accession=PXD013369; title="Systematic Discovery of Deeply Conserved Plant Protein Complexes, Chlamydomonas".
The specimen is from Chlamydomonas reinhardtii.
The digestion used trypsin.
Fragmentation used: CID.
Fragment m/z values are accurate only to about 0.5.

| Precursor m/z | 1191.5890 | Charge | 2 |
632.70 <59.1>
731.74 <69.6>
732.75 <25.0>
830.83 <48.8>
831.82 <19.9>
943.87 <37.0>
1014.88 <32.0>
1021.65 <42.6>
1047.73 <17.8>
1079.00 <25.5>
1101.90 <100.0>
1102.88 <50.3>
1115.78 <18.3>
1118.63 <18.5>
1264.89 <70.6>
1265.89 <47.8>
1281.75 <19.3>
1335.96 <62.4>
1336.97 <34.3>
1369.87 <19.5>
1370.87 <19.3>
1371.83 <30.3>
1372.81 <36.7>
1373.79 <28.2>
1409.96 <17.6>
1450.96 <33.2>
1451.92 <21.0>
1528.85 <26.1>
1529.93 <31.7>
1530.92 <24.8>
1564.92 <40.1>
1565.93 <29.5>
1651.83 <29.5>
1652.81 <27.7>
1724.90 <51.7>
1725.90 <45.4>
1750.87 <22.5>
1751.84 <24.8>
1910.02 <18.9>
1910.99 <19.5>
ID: LLDMGQC[Carbamidomethyl]NDAYSALVVATELAK (99%)
PTMs: carbamidomethylation on C7
Monoisotopic mass: 2381.1607 Da
Mass error: +1.2 ppm
Share of listed intensity explained: 79%
Residues whose order the peaks leave open: D3-M4, G5-Q6, A17-K22
Assignments:
* 1101.90 = y11
* 1264.89 = y12
* 731.74 = y7
* 1335.96 = y13
* 632.70 = y6
* 1724.90 = y16
* 1102.88 = y11 13C
* 830.83 = y8
* 1265.89 = y12 13C
* 1725.90 = y16 13C
* 1564.92 = y15
* 943.87 = y9
* 1336.97 = y13 13C
* 1450.96 = y14
* 1014.88 = y10
* 1565.93 = y15 13C
* 1651.83 = b15
* 1652.81 = b15 13C
* 1079.00 = y20++
* 732.75 = y7 13C
* 1751.84 = b16 13C
* 1750.87 = b16
* 1451.92 = y14 13C
* 831.82 = y8 13C
* 1910.99 = y18 13C
* 1281.75 = b11
* 1910.02 = y18
* 1118.63 = b10
* 1047.73 = b9